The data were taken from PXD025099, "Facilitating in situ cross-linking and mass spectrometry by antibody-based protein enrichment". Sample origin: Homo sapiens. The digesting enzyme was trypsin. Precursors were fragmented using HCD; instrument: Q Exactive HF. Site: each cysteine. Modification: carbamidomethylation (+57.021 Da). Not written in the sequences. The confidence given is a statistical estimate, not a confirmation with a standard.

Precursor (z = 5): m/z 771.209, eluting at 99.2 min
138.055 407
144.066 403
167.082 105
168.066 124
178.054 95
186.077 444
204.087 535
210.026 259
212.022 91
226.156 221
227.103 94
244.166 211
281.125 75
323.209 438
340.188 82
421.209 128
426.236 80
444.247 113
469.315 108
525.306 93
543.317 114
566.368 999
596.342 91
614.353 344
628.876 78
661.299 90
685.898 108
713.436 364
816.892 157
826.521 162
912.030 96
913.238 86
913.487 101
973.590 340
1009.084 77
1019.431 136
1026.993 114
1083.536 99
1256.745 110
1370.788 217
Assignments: -
Peptide: none found
Measured neutral mass: 3851.009 Da